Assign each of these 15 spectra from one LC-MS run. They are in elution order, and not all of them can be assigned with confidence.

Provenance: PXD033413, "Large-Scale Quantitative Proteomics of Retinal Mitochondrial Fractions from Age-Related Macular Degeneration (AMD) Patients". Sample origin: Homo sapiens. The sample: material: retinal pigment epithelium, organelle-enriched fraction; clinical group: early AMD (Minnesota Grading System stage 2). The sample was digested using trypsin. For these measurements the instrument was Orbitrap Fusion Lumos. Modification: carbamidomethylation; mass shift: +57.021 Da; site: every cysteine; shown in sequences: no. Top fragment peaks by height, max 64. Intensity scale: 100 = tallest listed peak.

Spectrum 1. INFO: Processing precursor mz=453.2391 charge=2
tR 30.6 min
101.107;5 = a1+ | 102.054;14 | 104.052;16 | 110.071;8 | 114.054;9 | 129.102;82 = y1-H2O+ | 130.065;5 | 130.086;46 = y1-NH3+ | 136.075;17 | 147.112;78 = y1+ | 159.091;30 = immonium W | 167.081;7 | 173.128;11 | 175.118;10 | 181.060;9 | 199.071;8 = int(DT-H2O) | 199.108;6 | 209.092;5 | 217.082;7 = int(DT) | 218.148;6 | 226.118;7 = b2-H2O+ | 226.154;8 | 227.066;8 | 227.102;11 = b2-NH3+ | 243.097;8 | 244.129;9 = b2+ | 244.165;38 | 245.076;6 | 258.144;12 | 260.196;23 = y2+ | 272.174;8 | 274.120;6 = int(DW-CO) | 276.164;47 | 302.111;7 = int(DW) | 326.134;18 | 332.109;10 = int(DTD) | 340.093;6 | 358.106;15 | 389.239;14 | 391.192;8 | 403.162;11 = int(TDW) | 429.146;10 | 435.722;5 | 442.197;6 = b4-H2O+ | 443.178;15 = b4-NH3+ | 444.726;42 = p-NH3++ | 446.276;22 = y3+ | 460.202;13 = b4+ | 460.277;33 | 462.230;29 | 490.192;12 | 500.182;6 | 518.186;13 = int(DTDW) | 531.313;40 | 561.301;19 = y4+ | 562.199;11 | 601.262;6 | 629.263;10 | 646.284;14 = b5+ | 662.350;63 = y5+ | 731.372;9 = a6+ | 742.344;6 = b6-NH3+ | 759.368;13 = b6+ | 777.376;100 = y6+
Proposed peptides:
#1 KDTDWLK | very strong, 99%
Modifications: none
Neutral mass: 904.464 Da
Order not fixed by the main ion series: none

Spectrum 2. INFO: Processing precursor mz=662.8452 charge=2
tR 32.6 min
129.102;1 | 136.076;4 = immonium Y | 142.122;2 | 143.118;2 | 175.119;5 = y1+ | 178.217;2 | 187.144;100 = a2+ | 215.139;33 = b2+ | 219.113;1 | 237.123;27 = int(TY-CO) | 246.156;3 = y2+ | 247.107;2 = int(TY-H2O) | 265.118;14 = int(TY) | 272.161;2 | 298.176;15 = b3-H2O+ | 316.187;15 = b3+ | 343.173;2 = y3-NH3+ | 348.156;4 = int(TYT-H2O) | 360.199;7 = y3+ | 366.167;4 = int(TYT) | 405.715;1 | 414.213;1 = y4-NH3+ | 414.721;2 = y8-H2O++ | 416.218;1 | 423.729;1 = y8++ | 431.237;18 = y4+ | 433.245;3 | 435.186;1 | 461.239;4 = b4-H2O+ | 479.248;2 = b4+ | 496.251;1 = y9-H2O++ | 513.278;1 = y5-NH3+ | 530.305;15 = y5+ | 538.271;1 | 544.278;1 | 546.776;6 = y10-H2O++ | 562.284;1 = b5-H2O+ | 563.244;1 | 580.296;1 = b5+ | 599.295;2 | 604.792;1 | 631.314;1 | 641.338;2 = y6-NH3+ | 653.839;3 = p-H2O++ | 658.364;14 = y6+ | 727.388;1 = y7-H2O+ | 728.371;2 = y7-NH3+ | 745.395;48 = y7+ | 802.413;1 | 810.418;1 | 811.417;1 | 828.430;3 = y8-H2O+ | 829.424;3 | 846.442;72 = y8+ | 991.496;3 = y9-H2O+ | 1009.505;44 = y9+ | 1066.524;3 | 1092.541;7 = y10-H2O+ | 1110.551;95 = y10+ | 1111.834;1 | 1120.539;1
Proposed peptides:
#1 TITYTSQVANAR | very strong, 99%
Modifications: none
Neutral mass: 1323.676 Da
Order not fixed by the main ion series: T1-I2

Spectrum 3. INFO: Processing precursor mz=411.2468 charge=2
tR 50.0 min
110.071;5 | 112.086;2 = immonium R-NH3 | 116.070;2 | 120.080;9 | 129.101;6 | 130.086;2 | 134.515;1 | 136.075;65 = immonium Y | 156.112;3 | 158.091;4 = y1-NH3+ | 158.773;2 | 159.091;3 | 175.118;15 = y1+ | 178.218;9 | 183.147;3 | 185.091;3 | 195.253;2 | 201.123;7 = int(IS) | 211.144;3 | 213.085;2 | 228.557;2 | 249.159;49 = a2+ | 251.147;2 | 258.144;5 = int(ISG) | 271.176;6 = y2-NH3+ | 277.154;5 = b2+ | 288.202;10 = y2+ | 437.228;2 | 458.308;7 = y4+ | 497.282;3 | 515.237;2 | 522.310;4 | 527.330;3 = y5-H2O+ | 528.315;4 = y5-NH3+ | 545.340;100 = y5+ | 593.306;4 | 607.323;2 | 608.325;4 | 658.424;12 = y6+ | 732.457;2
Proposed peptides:
#1 YISGILR | moderate, 70%
#2 YISGLLR | very weak, 30%
Leucine and isoleucine cannot be told apart here.
Neutral mass: 820.479 Da

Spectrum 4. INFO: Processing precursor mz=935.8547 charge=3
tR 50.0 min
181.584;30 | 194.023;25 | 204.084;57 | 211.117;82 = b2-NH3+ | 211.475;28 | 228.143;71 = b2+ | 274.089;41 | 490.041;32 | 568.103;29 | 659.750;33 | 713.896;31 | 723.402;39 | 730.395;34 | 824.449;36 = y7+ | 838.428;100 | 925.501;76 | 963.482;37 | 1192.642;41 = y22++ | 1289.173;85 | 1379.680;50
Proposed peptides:
#1 ARPPPPSTLLRPHNPPGPVPMAPRPR | weak, 60%
Neutral mass: 2804.542 Da

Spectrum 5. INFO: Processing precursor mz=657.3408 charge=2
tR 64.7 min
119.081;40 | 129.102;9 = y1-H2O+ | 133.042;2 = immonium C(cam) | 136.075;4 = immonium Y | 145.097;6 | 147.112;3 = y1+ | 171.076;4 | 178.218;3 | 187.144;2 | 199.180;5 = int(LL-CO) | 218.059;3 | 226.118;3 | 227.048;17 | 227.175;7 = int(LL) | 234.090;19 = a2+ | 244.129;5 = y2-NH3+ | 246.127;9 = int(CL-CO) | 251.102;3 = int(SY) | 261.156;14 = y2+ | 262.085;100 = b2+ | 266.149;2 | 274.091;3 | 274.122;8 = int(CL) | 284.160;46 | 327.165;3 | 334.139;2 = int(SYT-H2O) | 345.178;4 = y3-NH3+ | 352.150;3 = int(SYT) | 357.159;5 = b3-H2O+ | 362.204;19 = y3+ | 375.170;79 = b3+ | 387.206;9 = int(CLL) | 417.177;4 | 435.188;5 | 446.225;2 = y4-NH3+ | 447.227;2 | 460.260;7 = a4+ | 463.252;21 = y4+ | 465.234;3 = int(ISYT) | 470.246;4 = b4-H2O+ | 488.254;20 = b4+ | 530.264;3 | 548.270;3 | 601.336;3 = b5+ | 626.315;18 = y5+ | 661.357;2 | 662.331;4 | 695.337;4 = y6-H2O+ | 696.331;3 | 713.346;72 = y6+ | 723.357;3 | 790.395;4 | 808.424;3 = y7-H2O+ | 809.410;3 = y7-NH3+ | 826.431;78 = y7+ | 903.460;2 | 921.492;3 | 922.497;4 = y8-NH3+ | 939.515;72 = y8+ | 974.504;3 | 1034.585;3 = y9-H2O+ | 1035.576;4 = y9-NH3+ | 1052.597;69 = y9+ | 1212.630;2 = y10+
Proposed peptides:
#1 TCLLISYTTNK | very strong, 99%
Modifications: only the fixed ones
Neutral mass: 1312.667 Da
Order not fixed by the main ion series: none

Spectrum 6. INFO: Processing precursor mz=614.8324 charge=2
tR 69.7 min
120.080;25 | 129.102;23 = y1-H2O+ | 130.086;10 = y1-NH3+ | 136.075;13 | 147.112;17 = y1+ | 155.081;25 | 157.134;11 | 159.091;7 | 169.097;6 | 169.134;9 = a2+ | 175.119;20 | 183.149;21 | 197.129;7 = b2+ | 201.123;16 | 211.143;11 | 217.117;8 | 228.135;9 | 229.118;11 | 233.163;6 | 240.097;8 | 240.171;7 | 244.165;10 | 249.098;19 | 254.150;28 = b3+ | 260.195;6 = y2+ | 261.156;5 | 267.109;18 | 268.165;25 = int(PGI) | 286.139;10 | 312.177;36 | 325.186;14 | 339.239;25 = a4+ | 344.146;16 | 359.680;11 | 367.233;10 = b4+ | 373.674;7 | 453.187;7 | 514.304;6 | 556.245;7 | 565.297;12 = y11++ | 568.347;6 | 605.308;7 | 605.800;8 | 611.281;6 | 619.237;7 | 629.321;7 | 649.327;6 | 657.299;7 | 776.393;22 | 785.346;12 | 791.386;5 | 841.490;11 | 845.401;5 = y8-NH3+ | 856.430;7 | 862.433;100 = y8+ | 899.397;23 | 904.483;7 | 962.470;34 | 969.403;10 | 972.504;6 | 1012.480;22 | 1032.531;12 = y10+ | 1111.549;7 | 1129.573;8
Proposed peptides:
#1 VPGIPSGMETLK | very strong, 99%
Modifications: none
Neutral mass: 1227.650 Da
Order not fixed by the main ion series: P5-T10

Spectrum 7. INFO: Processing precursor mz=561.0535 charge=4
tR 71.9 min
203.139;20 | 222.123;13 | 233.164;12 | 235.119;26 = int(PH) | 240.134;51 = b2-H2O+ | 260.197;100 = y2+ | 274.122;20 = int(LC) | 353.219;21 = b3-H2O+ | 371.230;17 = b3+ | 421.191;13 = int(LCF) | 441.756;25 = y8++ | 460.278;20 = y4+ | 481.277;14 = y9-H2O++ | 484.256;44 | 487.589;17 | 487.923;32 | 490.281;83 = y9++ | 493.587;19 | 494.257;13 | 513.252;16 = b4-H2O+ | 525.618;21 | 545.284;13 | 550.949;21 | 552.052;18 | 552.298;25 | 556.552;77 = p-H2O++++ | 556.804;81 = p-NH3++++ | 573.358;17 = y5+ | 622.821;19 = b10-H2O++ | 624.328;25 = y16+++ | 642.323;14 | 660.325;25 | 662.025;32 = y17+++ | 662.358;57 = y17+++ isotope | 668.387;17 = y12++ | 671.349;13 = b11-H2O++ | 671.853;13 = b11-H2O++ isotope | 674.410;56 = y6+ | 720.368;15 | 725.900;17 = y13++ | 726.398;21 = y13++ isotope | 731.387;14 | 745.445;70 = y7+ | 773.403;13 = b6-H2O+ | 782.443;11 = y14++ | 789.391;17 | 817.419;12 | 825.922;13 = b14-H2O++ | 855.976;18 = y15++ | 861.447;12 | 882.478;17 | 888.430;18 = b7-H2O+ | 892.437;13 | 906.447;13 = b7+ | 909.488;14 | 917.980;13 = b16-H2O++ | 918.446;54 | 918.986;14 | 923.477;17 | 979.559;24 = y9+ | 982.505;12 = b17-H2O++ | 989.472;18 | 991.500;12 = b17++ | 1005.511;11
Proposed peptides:
#1 EKLCFLDKVEPHATIAEIK | very strong, 99%
Modifications: only the fixed ones
Neutral mass: 2240.185 Da
Order not fixed by the main ion series: E1-K2, K8-E10, A16-E17, I18-K19

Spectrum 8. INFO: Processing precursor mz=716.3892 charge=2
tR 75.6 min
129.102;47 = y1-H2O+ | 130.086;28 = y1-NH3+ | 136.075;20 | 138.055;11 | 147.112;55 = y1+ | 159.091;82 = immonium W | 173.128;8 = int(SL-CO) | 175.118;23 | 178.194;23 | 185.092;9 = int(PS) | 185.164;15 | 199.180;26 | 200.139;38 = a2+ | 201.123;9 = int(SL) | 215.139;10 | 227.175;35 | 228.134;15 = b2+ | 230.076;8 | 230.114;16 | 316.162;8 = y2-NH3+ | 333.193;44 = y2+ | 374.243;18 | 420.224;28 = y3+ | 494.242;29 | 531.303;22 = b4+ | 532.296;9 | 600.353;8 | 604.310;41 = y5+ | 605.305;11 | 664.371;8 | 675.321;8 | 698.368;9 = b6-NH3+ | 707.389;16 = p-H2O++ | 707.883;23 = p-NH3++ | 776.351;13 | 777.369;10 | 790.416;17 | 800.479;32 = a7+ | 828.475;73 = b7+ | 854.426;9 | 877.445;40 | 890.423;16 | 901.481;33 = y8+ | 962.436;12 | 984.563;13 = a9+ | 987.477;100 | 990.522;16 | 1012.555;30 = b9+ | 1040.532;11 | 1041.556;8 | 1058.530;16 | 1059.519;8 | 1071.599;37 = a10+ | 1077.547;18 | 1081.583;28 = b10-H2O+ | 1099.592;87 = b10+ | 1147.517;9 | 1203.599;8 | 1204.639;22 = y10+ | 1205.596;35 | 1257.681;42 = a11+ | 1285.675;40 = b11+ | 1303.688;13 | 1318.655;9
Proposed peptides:
#1 NLFRPSLPSSWK | very strong, 99%
Modifications: none
Neutral mass: 1430.764 Da
Order not fixed by the main ion series: N1-L2, F3-R4, P5-L7, P8-S9

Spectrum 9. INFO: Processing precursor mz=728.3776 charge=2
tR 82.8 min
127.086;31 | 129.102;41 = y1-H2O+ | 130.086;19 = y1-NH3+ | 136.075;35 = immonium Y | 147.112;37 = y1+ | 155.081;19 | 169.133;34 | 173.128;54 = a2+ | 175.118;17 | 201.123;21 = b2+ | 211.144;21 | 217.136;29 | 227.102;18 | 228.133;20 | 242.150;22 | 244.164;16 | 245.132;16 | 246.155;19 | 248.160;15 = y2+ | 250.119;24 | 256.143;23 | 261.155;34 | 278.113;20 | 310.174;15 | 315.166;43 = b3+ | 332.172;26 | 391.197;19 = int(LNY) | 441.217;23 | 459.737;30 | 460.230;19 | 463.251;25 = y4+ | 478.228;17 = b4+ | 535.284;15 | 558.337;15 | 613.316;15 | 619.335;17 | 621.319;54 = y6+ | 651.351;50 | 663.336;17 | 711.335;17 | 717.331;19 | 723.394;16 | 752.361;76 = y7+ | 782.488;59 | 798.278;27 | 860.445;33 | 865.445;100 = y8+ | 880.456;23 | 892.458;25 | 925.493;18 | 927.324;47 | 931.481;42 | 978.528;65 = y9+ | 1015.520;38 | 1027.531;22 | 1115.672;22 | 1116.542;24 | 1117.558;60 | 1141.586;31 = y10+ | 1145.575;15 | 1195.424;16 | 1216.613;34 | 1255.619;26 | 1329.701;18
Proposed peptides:
#1 SLNYLLMSASQTK | very strong, 99%
Modifications: none
Neutral mass: 1454.741 Da
Order not fixed by the main ion series: S1-L2, S8-A9, S10-Q11

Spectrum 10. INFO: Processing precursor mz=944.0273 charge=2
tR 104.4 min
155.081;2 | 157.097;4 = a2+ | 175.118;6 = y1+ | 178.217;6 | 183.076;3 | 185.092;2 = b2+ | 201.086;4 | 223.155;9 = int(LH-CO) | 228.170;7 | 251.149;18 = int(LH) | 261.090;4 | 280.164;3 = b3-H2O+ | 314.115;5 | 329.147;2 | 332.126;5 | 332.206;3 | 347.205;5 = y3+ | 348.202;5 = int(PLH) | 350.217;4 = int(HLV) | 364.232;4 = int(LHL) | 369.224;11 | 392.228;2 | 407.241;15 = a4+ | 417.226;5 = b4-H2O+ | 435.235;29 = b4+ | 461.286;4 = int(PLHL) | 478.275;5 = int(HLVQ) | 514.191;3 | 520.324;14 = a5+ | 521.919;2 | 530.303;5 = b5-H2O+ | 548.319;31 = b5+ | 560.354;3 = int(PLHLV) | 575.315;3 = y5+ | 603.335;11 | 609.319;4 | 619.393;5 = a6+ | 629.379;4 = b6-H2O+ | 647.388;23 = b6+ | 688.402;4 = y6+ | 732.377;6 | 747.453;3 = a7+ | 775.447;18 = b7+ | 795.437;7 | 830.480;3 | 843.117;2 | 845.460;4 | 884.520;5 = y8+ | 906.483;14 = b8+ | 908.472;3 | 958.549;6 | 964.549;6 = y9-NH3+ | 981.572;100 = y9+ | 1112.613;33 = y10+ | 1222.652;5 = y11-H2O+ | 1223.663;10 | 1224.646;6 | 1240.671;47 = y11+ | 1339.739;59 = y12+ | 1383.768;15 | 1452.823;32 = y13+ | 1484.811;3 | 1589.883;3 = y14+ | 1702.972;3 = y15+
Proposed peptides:
#1 SPLHLVQMPPVIVETAR | very strong, 99%
Modifications: none
Neutral mass: 1886.040 Da
Order not fixed by the main ion series: S1-P2, P10-V11, V13-E14, T15-A16

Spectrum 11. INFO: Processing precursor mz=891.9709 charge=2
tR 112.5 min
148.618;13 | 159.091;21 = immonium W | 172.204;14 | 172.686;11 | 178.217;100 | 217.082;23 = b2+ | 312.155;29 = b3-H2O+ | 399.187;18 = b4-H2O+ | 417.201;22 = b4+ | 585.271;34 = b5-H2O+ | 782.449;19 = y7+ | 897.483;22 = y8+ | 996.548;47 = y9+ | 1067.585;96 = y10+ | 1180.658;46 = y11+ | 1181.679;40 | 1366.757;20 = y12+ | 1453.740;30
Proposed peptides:
#1 DTLSWLAVDNVAHTIK | strong, 90%
Modifications: none
Neutral mass: 1781.927 Da
Order not fixed by the main ion series: D1-T2, L3-S4, N10-K16

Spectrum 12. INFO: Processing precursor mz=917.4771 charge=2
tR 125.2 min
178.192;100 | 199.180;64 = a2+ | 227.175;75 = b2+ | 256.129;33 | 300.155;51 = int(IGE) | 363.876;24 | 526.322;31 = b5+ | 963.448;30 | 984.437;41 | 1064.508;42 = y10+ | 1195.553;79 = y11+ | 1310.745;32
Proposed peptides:
#1 ILIGELMTSASDEDLVK | strong, 90%
Modifications: none
Neutral mass: 1832.940 Da
Order not fixed by the main ion series: I3-E5, T8-K17

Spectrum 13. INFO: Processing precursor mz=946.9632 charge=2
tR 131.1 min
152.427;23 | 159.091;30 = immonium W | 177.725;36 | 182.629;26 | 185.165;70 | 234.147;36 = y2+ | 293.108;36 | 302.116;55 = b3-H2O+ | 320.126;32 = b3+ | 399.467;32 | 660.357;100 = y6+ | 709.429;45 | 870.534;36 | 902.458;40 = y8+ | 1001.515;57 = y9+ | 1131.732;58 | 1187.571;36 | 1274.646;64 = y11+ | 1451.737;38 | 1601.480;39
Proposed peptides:
#1 TMSLWSWVNQPSELSK | strong, 90%
Modifications: none
Neutral mass: 1891.912 Da
Order not fixed by the main ion series: T1-S3, L4-W5, S6-W7, N9-Q10, P11-L14, S15-K16

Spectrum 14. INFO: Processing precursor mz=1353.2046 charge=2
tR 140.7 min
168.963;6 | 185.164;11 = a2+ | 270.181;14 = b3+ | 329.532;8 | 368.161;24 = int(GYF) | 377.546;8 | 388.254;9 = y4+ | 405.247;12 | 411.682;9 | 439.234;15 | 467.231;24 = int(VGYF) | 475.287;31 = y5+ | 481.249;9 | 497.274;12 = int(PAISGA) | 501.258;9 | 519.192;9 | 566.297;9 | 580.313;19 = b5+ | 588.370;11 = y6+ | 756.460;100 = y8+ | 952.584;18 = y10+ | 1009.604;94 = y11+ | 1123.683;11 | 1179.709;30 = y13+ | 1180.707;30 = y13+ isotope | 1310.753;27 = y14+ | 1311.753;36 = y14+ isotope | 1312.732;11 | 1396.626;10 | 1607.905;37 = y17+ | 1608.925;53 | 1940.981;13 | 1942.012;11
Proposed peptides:
#1 IVGYFVSGCDPSIMGIGPVPAISGALK | strong, 90%
Modifications: only the fixed ones
Neutral mass: 2704.395 Da
Order not fixed by the main ion series: I1-G3, Y4-F5, V6-D10, P11-I13, G15-I16, P18-V19, P20-A21, G24-K27

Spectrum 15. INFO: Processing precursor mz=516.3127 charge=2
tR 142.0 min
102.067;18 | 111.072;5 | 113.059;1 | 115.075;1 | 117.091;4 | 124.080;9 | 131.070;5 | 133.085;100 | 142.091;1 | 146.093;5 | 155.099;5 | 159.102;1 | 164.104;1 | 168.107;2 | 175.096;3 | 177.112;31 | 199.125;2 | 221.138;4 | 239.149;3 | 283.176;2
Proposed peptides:
#1 ETRASVIKK | weak, 60%
Neutral mass: 1030.611 Da